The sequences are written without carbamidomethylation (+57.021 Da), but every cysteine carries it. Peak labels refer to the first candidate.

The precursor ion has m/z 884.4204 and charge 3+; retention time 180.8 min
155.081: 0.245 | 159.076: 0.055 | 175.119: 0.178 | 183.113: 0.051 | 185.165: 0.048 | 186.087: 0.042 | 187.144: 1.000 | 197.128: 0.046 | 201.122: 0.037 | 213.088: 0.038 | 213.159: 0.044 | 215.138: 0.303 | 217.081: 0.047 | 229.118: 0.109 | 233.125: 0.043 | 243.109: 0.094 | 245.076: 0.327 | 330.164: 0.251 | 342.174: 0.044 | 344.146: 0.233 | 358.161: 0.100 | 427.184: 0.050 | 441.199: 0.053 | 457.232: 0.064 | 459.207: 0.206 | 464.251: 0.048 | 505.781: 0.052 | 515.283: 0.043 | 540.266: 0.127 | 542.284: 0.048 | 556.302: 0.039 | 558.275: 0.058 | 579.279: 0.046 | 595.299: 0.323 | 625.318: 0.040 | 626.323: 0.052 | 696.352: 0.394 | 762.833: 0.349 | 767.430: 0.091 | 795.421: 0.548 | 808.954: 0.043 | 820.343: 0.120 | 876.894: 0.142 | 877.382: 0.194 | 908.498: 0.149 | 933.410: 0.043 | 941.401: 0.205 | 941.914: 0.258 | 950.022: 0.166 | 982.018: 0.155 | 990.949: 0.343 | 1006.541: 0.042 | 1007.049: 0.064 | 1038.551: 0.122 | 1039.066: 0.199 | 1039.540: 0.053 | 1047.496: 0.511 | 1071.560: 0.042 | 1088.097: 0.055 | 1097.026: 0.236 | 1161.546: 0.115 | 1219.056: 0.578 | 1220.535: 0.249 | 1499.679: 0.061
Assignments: {"175.12": "y1", "185.17": "int VL-CO", "187.14": "a2", "197.13": "b2-H2O", "201.12": "int ID-CO", "213.09": "int PD", "213.16": "int VL", "215.14": "b2", "217.08": "int SE", "229.12": "int ID", "245.08": "int DE", "330.16": "b3", "344.15": "int DEV", "358.16": "int IDE", "441.20": "b4-H2O", "457.23": "int IDEV", "459.21": "b4", "540.27": "b5-H2O", "558.28": "b5", "595.30": "y4", "762.83": "y12 2+", "820.34": "y13 2+", "876.89": "y14 2+", "941.40": "y15 2+", "990.95": "y16 2+", "1047.50": "y17 2+", "1097.03": "y18 2+", "1161.55": "y19 2+", "1219.06": "y20 2+"}
Suggested sequence: TIDEVLVEIDACRSENPDCFIR, 0.99
Modified residues: only the fixed ones
Elemental formula: C111H179N31O40S2
Theoretical neutral mass: 2650.2367 Da
Explained intensity: 61%
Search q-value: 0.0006
Observed mass: 2650.239 Da

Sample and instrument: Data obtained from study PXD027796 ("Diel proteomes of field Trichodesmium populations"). Recorded for this sample: organism: Trichodesmium; material: colonies of mixed morphology; setting: open ocean surface, subtropical Atlantic; extract: SDS protein extract, tryptic digest. Proteolysis: trypsin. Acquisition was done on Q Exactive HF.